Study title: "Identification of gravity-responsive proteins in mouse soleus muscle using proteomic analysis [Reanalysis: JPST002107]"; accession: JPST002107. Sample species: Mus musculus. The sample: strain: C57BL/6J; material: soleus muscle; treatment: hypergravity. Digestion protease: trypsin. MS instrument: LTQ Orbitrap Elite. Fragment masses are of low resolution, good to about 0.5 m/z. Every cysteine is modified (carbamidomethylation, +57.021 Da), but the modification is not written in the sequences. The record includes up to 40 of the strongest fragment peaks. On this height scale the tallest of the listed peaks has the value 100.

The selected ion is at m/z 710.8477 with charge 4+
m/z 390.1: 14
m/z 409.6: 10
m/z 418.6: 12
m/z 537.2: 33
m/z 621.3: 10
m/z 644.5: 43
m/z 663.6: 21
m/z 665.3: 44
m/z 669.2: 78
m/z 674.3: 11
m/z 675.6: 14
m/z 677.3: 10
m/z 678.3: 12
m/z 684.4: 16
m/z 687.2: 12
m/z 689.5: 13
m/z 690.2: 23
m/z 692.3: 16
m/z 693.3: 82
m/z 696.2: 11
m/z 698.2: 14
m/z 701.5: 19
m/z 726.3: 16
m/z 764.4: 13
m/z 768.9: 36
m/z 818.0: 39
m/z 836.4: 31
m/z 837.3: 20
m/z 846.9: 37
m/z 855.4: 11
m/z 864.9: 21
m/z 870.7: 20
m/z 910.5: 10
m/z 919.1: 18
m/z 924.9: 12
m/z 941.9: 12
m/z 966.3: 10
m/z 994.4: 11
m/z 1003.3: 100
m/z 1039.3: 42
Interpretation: QRAPPASQPAQDGGRSEDVEVQFSAGR
Certainty: fairly confident
Other candidates: none
PTMs: none
Precursor mass error: +0.7 ppm
Species: Mus musculus
Marked peaks:
390.1  y4
537.2  y5
621.3  b6
665.3  y6
669.2  y19+++
693.3  b20+++
764.4  y7
768.9  y14++
818.0  b23+++
836.4  b8
837.3  b8 isotope
870.7  b25+++
919.1  y17++
924.9  b18++
1003.3  y19++
1039.3  b20++